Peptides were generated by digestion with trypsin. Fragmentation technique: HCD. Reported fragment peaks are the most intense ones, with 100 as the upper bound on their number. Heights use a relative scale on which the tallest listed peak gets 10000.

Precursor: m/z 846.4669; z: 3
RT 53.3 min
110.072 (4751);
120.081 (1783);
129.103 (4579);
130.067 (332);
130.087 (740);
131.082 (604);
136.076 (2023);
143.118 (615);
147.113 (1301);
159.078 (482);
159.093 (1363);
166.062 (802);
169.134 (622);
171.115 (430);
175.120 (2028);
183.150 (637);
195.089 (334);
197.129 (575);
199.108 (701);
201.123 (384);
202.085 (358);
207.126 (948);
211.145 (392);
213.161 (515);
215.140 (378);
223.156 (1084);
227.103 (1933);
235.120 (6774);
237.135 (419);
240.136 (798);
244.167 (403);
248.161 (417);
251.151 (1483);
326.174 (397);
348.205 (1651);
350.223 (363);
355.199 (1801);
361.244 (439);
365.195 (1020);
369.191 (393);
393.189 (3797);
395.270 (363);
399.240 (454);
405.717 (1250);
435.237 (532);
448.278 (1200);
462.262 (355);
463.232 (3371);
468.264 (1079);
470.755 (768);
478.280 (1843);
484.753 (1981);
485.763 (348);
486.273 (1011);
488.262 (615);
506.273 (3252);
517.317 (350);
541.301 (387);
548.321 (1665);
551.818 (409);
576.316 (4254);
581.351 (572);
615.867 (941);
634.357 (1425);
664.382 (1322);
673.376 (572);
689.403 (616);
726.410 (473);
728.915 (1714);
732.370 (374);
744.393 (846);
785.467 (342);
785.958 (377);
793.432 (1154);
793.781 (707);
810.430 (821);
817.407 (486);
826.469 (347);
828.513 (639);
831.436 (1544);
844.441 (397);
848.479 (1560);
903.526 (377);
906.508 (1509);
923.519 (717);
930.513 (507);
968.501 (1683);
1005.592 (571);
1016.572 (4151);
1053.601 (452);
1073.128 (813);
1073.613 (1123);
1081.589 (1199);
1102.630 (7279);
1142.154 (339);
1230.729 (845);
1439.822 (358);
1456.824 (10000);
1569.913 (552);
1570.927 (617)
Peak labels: none made
Best match: unknown
Measured neutral mass: 2536.379 Da